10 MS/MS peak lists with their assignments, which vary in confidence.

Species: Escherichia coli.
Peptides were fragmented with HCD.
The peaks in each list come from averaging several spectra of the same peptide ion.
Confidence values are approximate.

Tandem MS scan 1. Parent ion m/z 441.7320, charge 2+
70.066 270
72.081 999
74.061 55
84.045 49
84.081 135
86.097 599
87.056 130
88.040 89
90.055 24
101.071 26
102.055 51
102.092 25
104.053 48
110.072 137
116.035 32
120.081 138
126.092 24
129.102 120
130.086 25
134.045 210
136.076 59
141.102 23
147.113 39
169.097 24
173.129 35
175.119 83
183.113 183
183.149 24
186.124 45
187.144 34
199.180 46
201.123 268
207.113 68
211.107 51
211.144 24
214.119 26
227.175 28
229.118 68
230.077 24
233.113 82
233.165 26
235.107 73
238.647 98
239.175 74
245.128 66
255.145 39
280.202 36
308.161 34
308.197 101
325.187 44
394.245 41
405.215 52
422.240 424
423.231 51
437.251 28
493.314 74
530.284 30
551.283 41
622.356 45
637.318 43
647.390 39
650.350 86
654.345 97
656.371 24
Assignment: EVPPLNVD
Confidence: 99%
Chemical formula: C39H63N9O14 | Calculated monoisotopic mass: 881.4494 Da
Peak labels:
70.066 270 Imm-P
72.081 999 Imm-V
74.061 55 unassigned
84.045 49 Imm-E-H2O
84.081 135 unassigned
86.097 599 Imm-L/I
87.056 130 Imm-N
88.040 89 Imm-D
90.055 24 unassigned
101.071 26 unassigned
102.055 51 a1
102.092 25 unassigned
104.053 48 unassigned
110.072 137 unassigned
116.035 32 y1-H2O
120.081 138 unassigned
126.092 24 unassigned
129.102 120 unassigned
130.086 25 unassigned
134.045 210 y1
136.076 59 unassigned
141.102 23 unassigned
147.113 39 unassigned
169.097 24 unassigned
173.129 35 unassigned
175.119 83 unassigned
183.113 183 unassigned
183.149 24 internal PL-CO
186.124 45 internal NV-CO
187.144 34 unassigned
199.180 46 unassigned
201.123 268 a2
207.113 68 unassigned
211.107 51 b2-H2O
211.144 24 internal PL
214.119 26 internal NV
227.175 28 unassigned
229.118 68 b2
230.077 24 unassigned
233.113 82 y2
233.165 26 unassigned
235.107 73 unassigned
238.647 98 unassigned
239.175 74 unassigned
245.128 66 unassigned
255.145 39 unassigned
280.202 36 unassigned
308.161 34 b3-H2O
308.197 101 internal PPL
325.187 44 internal PLN
394.245 41 unassigned
405.215 52 b4-H2O
422.240 424 internal PPLN
423.231 51 unassigned
437.251 28 unassigned
493.314 74 unassigned
530.284 30 unassigned
551.283 41 unassigned
622.356 45 a6
637.318 43 y6-NH3
647.390 39 unassigned
650.350 86 b6
654.345 97 y6
656.371 24 unassigned

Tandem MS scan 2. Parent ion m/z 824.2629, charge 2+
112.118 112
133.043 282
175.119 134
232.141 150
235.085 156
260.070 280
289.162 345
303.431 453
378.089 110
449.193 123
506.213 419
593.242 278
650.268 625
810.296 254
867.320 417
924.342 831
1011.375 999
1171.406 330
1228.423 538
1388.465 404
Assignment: [Acetyl]-GC[Carbamidomethyl]C[Carbamidomethyl]GC[Carbamidomethyl]SGGC[Carbamidomethyl]GSGC[Carbamidomethyl]GGR
Confidence: 99%
Chemical formula: C55H90N24O25S5 | Calculated monoisotopic mass: 1646.5113 Da
Peak labels:
112.118 112 unassigned
133.043 282 Imm-C(cam)
175.119 134 y1
232.141 150 y2
235.085 156 unassigned
260.070 280 b2
289.162 345 y3
303.431 453 unassigned
378.089 110 internal C[Carbamidomethyl]C[Carbamidomethyl]G
449.193 123 y4
506.213 419 y5
593.242 278 y6
650.268 625 y7
810.296 254 y8
867.320 417 y9
924.342 831 y10
1011.375 999 y11
1171.406 330 y12
1228.423 538 y13
1388.465 404 y14

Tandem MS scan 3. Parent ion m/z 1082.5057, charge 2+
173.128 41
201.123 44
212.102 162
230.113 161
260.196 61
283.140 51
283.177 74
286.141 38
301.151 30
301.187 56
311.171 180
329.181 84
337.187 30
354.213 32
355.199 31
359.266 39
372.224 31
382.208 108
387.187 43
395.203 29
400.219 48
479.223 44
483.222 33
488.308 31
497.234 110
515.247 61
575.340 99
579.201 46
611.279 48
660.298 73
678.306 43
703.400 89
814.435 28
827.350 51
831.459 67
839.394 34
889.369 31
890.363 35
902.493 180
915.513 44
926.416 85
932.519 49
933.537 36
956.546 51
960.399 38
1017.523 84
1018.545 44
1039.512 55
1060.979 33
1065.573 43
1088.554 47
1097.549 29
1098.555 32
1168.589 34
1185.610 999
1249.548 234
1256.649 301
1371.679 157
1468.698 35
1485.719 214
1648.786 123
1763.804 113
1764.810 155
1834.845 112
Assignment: GATVADYN[Deamidated]DAPADAQQSEVLK
Confidence: 99%
Chemical formula: C91H142N24O37 | Calculated monoisotopic mass: 2162.9968 Da
Peak labels:
173.128 41 internal TV-CO
201.123 44 internal TV
212.102 162 b3-H2O
230.113 161 b3
260.196 61 y2
283.140 51 unassigned
283.177 74 unassigned
286.141 38 internal VAD
301.151 30 unassigned
301.187 56 a4
311.171 180 b4-H2O
329.181 84 b4
337.187 30 unassigned
354.213 32 unassigned
355.199 31 unassigned
359.266 39 y3
372.224 31 a5
382.208 108 b5-H2O
387.187 43 internal TVAD
395.203 29 unassigned
400.219 48 b5
479.223 44 unassigned
483.222 33 internal PADAQ
488.308 31 y4
497.234 110 b6-H2O
515.247 61 b6
575.340 99 y5
579.201 46 unassigned
611.279 48 internal PADAQQ
660.298 73 b7-H2O
678.306 43 b7
703.400 89 y6
814.435 28 y7-NH3
827.350 51 unassigned
831.459 67 y7
839.394 34 unassigned
889.369 31 unassigned
890.363 35 b9-H2O
902.493 180 y8
915.513 44 unassigned
926.416 85 unassigned
932.519 49 unassigned
933.537 36 unassigned
956.546 51 unassigned
960.399 38 unassigned
1017.523 84 y9
1018.545 44 unassigned
1039.512 55 unassigned
1060.979 33 unassigned
1065.573 43 unassigned
1088.554 47 y10
1097.549 29 unassigned
1098.555 32 unassigned
1168.589 34 y11-NH3
1185.610 999 y11
1249.548 234 unassigned
1256.649 301 y12
1371.679 157 y13
1468.698 35 y14-H2O
1485.719 214 unassigned
1648.786 123 unassigned
1763.804 113 unassigned
1764.810 155 y16
1834.845 112 unassigned

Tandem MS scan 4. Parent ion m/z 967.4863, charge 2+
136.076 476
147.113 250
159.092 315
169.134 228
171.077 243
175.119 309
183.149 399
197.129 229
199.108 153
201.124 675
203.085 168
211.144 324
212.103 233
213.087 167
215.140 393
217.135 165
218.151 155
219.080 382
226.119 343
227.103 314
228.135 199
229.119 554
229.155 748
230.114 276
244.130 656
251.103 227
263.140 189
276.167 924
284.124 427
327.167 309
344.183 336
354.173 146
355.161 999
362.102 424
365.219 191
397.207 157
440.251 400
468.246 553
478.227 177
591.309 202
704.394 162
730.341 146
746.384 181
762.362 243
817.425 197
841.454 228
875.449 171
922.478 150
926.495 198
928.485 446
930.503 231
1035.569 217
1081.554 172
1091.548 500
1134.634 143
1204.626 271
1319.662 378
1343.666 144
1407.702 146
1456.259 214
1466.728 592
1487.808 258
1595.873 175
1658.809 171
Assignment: E[Glu->pyro-Glu]TAAIFDLYSHLLSDTR
Confidence: 99%
Chemical formula: C87H132N22O28 | Calculated monoisotopic mass: 1932.9581 Da
Peak labels:
136.076 476 Imm-Y
147.113 250 unassigned
159.092 315 unassigned
169.134 228 unassigned
171.077 243 unassigned
175.119 309 y1
183.149 399 unassigned
197.129 229 unassigned
199.108 153 unassigned
201.124 675 unassigned
203.085 168 unassigned
211.144 324 unassigned
212.103 233 unassigned
213.087 167 b2
215.140 393 unassigned
217.135 165 unassigned
218.151 155 unassigned
219.080 382 unassigned
226.119 343 internal TAA-H2O
227.103 314 unassigned
228.135 199 unassigned
229.119 554 unassigned
229.155 748 unassigned
230.114 276 unassigned
244.130 656 internal TAA
251.103 227 unassigned
263.140 189 unassigned
276.167 924 y2
284.124 427 b3
327.167 309 a4
344.183 336 unassigned
354.173 146 unassigned
355.161 999 b4
362.102 424 unassigned
365.219 191 unassigned
397.207 157 unassigned
440.251 400 a5
468.246 553 b5
478.227 177 y4
591.309 202 y5
704.394 162 y6
730.341 146 b7
746.384 181 unassigned
762.362 243 unassigned
817.425 197 unassigned
841.454 228 y7
875.449 171 unassigned
922.478 150 unassigned
926.495 198 unassigned
928.485 446 y8
930.503 231 unassigned
1035.569 217 unassigned
1081.554 172 unassigned
1091.548 500 y9
1134.634 143 unassigned
1204.626 271 y10
1319.662 378 y11
1343.666 144 b12
1407.702 146 unassigned
1456.259 214 unassigned
1466.728 592 y12
1487.808 258 unassigned
1595.873 175 unassigned
1658.809 171 b15

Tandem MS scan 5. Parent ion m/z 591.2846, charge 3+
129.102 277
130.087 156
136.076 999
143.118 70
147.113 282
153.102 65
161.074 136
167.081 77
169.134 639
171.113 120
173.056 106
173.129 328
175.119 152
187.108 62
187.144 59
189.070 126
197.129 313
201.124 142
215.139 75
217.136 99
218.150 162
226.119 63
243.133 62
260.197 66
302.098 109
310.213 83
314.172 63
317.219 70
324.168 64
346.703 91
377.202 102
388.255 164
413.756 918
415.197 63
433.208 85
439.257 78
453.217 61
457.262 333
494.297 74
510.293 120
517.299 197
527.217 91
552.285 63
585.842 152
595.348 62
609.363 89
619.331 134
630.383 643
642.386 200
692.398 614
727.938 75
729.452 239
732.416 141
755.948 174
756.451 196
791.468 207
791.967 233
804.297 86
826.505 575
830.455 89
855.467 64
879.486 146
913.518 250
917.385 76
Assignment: GGPGMQEM[Oxidation]LYPTSFLK
Confidence: 60%
Other contenders: GGPGM[Oxidation]QEMLYPTSFLK [30%]
Localization is not certain.
Peak labels (best match):
129.102 277 y1-H2O
130.087 156 y1-NH3
136.076 999 Imm-Y
143.118 70 unassigned
147.113 282 y1
153.102 65 unassigned
161.074 136 unassigned
167.081 77 unassigned
169.134 639 unassigned
171.113 120 unassigned
173.056 106 unassigned
173.129 328 unassigned
175.119 152 unassigned
187.108 62 unassigned
187.144 59 unassigned
189.070 126 unassigned
197.129 313 unassigned
201.124 142 unassigned
215.139 75 unassigned
217.136 99 unassigned
218.150 162 unassigned
226.119 63 unassigned
243.133 62 unassigned
260.197 66 y2
302.098 109 unassigned
310.213 83 unassigned
314.172 63 unassigned
317.219 70 unassigned
324.168 64 unassigned
346.703 91 y6²⁺
377.202 102 unassigned
388.255 164 unassigned
413.756 918 unassigned
415.197 63 unassigned
433.208 85 internal PTSF
439.257 78 unassigned
453.217 61 unassigned
457.262 333 unassigned
494.297 74 y4
510.293 120 unassigned
517.299 197 unassigned
527.217 91 unassigned
552.285 63 unassigned
585.842 152 unassigned
595.348 62 y5
609.363 89 unassigned
619.331 134 unassigned
630.383 643 unassigned
642.386 200 unassigned
692.398 614 y6
727.938 75 unassigned
729.452 239 unassigned
732.416 141 unassigned
755.948 174 unassigned
756.451 196 unassigned
791.468 207 unassigned
791.967 233 unassigned
804.297 86 b8
826.505 575 unassigned
830.455 89 unassigned
855.467 64 y7
879.486 146 unassigned
913.518 250 unassigned
917.385 76 b9

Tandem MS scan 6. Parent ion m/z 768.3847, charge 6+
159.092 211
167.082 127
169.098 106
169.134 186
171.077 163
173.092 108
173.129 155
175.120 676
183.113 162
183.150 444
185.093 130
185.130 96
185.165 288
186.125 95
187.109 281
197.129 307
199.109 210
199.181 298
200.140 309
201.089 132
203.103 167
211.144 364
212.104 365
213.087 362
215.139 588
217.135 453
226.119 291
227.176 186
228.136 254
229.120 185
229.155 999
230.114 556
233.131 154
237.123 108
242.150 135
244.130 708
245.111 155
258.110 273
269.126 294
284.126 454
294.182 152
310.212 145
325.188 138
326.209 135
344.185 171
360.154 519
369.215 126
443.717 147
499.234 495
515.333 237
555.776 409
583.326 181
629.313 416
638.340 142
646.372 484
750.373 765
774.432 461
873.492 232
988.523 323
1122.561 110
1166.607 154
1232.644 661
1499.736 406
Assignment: FADRNQHQIFLEPEGLTSNEIYPN[Deamidated]GISTSLPFDVQMQIVR
Confidence: 75%
Other contenders: FADRNQHQIFLEPEGLTSN[Deamidated]EIYPNGISTSLPFDVQMQIVR [15%]
Localization is not certain.
Peak labels (best match):
159.092 211 unassigned
167.082 127 unassigned
169.098 106 unassigned
169.134 186 unassigned
171.077 163 unassigned
173.092 108 unassigned
173.129 155 unassigned
175.120 676 y1
183.113 162 unassigned
183.150 444 unassigned
185.093 130 unassigned
185.130 96 unassigned
185.165 288 unassigned
186.125 95 unassigned
187.109 281 unassigned
197.129 307 unassigned
199.109 210 unassigned
199.181 298 unassigned
200.140 309 unassigned
201.089 132 unassigned
203.103 167 unassigned
211.144 364 unassigned
212.104 365 unassigned
213.087 362 unassigned
215.139 588 unassigned
217.135 453 unassigned
226.119 291 unassigned
227.176 186 unassigned
228.136 254 unassigned
229.120 185 unassigned
229.155 999 unassigned
230.114 556 unassigned
233.131 154 unassigned
237.123 108 unassigned
242.150 135 unassigned
244.130 708 unassigned
245.111 155 unassigned
258.110 273 unassigned
269.126 294 unassigned
284.126 454 internal PEG
294.182 152 unassigned
310.212 145 unassigned
325.188 138 unassigned
326.209 135 unassigned
344.185 171 unassigned
360.154 519 internal PFD
369.215 126 unassigned
443.717 147 unassigned
499.234 495 b8²⁺
515.333 237 y4
555.776 409 b9²⁺
583.326 181 unassigned
629.313 416 b10²⁺
638.340 142 unassigned
646.372 484 y5
750.373 765 b12²⁺
774.432 461 y6
873.492 232 y7
988.523 323 y8
1122.561 110 unassigned
1166.607 154 unassigned
1232.644 661 y10
1499.736 406 b12

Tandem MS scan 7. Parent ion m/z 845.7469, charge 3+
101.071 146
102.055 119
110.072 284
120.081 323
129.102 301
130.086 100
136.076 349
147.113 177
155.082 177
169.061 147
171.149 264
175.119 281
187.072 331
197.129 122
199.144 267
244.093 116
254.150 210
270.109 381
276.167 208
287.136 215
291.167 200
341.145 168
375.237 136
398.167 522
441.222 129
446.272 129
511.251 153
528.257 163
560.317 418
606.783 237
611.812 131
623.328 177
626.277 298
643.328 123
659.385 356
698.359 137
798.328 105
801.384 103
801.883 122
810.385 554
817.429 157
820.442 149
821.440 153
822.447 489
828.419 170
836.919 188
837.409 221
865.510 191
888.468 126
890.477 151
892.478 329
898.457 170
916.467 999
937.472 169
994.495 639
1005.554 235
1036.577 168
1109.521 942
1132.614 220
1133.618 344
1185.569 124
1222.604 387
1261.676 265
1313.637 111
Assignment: GFVHSIGFAPGDQLDGDYVNAVTR
Confidence: 99%
Chemical formula: C113H167N31O36 | Calculated monoisotopic mass: 2534.2190 Da
Peak labels:
101.071 146 Imm-Q
102.055 119 unassigned
110.072 284 Imm-H
120.081 323 Imm-F
129.102 301 unassigned
130.086 100 unassigned
136.076 349 Imm-Y
147.113 177 unassigned
155.082 177 internal PG
169.061 147 unassigned
171.149 264 unassigned
175.119 281 y1
187.072 331 unassigned
197.129 122 unassigned
199.144 267 unassigned
244.093 116 internal DQ
254.150 210 unassigned
270.109 381 internal PGD
276.167 208 y2
287.136 215 unassigned
291.167 200 unassigned
341.145 168 internal APGD
375.237 136 y3
398.167 522 internal PGDQ
441.222 129 b4
446.272 129 y4
511.251 153 internal PGDQL
528.257 163 b5
560.317 418 y5
606.783 237 unassigned
611.812 131 y11²⁺
623.328 177 b6-H2O
626.277 298 internal PGDQLD
643.328 123 unassigned
659.385 356 y6
698.359 137 b7
798.328 105 unassigned
801.384 103 y15-H2O²⁺
801.883 122 y15-NH3²⁺
810.385 554 y15²⁺
817.429 157 unassigned
820.442 149 unassigned
821.440 153 unassigned
822.447 489 y7
828.419 170 unassigned
836.919 188 unassigned
837.409 221 unassigned
865.510 191 unassigned
888.468 126 a9
890.477 151 unassigned
892.478 329 unassigned
898.457 170 b9-H2O
916.467 999 b9
937.472 169 y8
994.495 639 y9
1005.554 235 unassigned
1036.577 168 unassigned
1109.521 942 y10
1132.614 220 unassigned
1133.618 344 unassigned
1185.569 124 b12
1222.604 387 y11
1261.676 265 unassigned
1313.637 111 b13

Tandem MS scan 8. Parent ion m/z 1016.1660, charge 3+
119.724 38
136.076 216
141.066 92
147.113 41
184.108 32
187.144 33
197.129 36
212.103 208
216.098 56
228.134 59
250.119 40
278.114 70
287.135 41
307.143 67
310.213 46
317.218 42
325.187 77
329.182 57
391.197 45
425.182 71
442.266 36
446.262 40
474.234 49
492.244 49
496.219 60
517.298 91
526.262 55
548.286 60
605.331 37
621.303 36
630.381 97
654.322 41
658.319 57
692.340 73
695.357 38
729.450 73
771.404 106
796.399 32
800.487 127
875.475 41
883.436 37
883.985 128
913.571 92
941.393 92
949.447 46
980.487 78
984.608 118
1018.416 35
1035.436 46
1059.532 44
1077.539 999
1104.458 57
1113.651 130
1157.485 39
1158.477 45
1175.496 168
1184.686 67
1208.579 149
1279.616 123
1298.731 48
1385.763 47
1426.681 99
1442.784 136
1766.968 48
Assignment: GAMLDQKN[Deamidated]RITIN[Deamidated]YFAMPPSTFGAIC[Carbamidomethyl]K
Confidence: 90%
Chemical formula: C135H212N34O40S3 | Calculated monoisotopic mass: 3045.4762 Da
Peak labels:
119.724 38 unassigned
136.076 216 Imm-Y
141.066 92 unassigned
147.113 41 y1
184.108 32 unassigned
187.144 33 unassigned
197.129 36 unassigned
212.103 208 unassigned
216.098 56 unassigned
228.134 59 unassigned
250.119 40 unassigned
278.114 70 unassigned
287.135 41 unassigned
307.143 67 y2
310.213 46 unassigned
317.218 42 unassigned
325.187 77 unassigned
329.182 57 unassigned
391.197 45 unassigned
425.182 71 unassigned
442.266 36 unassigned
446.262 40 unassigned
474.234 49 y4-NH3
492.244 49 unassigned
496.219 60 unassigned
517.298 91 unassigned
526.262 55 unassigned
548.286 60 y5
605.331 37 unassigned
621.303 36 unassigned
630.381 97 unassigned
654.322 41 unassigned
658.319 57 unassigned
692.340 73 unassigned
695.357 38 y6
729.450 73 unassigned
771.404 106 unassigned
796.399 32 y7
800.487 127 unassigned
875.475 41 unassigned
883.436 37 y8
883.985 128 unassigned
913.571 92 unassigned
941.393 92 unassigned
949.447 46 unassigned
980.487 78 y9
984.608 118 unassigned
1018.416 35 unassigned
1035.436 46 unassigned
1059.532 44 y10-H2O
1077.539 999 y10
1104.458 57 unassigned
1113.651 130 unassigned
1157.485 39 unassigned
1158.477 45 unassigned
1175.496 168 unassigned
1184.686 67 unassigned
1208.579 149 y11
1279.616 123 y12
1298.731 48 unassigned
1385.763 47 unassigned
1426.681 99 y13
1442.784 136 unassigned
1766.968 48 unassigned

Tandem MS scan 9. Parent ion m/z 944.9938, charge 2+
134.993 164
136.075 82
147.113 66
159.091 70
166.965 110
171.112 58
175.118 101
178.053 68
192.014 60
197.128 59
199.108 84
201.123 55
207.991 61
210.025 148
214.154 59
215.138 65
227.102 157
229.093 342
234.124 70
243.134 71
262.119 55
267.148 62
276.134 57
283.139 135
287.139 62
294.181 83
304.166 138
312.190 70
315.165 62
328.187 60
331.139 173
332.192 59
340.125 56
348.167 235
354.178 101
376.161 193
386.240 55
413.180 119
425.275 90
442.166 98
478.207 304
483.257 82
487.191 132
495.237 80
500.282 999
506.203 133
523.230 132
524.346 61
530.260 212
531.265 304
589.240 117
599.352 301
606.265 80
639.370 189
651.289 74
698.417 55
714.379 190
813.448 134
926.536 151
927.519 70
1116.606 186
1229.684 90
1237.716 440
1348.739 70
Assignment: GGNFFQ[Deamidated]PTILVDVPANAK
Confidence: 50%
Other contenders: GGN[Deamidated]FFQPTILVDVPANAK [45%]
Localization is not certain.
Peak labels (best match):
134.993 164 unassigned
136.075 82 unassigned
147.113 66 y1
159.091 70 unassigned
166.965 110 unassigned
171.112 58 internal PT-CO
175.118 101 unassigned
178.053 68 unassigned
192.014 60 unassigned
197.128 59 internal VP
199.108 84 internal PT
201.123 55 y2-NH3
207.991 61 unassigned
210.025 148 unassigned
214.154 59 unassigned
215.138 65 internal TI
227.102 157 internal Q[Deamidated]P
229.093 342 b3
234.124 70 internal NF-CO
243.134 71 unassigned
262.119 55 internal NF
267.148 62 unassigned
276.134 57 unassigned
283.139 135 internal PAN
287.139 62 unassigned
294.181 83 internal PTI-H2O
304.166 138 unassigned
312.190 70 internal PTI
315.165 62 y3-NH3
328.187 60 internal LVD
331.139 173 unassigned
332.192 59 y3
340.125 56 unassigned
348.167 235 a4
354.178 101 internal PANA
376.161 193 b4
386.240 55 unassigned
413.180 119 unassigned
425.275 90 internal PTIL
442.166 98 unassigned
478.207 304 unassigned
483.257 82 y5-NH3
487.191 132 unassigned
495.237 80 a5
500.282 999 y5
506.203 133 b5-NH3
523.230 132 b5
524.346 61 internal PTILV
530.260 212 unassigned
531.265 304 unassigned
589.240 117 unassigned
599.352 301 y6
606.265 80 unassigned
639.370 189 internal PTILVD
651.289 74 unassigned
698.417 55 unassigned
714.379 190 y7
813.448 134 y8
926.536 151 y9
927.519 70 unassigned
1116.606 186 unassigned
1229.684 90 unassigned
1237.716 440 y12
1348.739 70 y13-H2O

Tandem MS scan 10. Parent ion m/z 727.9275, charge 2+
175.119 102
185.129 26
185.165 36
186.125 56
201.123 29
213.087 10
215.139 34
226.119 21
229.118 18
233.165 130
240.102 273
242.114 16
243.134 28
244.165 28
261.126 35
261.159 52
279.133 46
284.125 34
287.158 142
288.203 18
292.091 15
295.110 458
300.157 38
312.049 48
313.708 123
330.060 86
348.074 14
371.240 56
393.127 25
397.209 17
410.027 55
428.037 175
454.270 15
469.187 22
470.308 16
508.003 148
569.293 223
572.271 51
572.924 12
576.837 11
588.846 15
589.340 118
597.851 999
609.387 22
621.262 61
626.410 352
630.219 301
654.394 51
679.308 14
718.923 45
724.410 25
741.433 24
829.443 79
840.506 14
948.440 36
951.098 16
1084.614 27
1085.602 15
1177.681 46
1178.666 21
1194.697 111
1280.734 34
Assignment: FLPGSLVDVRPVR
Confidence: 99%
Chemical formula: C67H111N19O17 | Calculated monoisotopic mass: 1453.8405 Da
Peak labels:
175.119 102 y1
185.129 26 unassigned
185.165 36 unassigned
186.125 56 unassigned
201.123 29 internal SL
213.087 10 unassigned
215.139 34 unassigned
226.119 21 unassigned
229.118 18 unassigned
233.165 130 a2
240.102 273 unassigned
242.114 16 internal PGS
243.134 28 unassigned
244.165 28 unassigned
261.126 35 unassigned
261.159 52 b2
279.133 46 unassigned
284.125 34 unassigned
287.158 142 unassigned
288.203 18 unassigned
292.091 15 unassigned
295.110 458 unassigned
300.157 38 unassigned
312.049 48 unassigned
313.708 123 unassigned
330.060 86 unassigned
348.074 14 unassigned
371.240 56 y3
393.127 25 unassigned
397.209 17 unassigned
410.027 55 unassigned
428.037 175 unassigned
454.270 15 internal PGSLV
469.187 22 unassigned
470.308 16 unassigned
508.003 148 unassigned
569.293 223 internal PGSLVD
572.271 51 unassigned
572.924 12 unassigned
576.837 11 unassigned
588.846 15 y11-H2O²⁺
589.340 118 y11-NH3²⁺
597.851 999 y11²⁺
609.387 22 y5-NH3
621.262 61 unassigned
626.410 352 y5
630.219 301 unassigned
654.394 51 y12²⁺
679.308 14 unassigned
718.923 45 precursor-H2O²⁺
724.410 25 y6-NH3
741.433 24 y6
829.443 79 b8
840.506 14 y7
948.440 36 unassigned
951.098 16 unassigned
1084.614 27 b10
1085.602 15 b10 M+1
1177.681 46 unassigned
1178.666 21 unassigned
1194.697 111 y11
1280.734 34 b12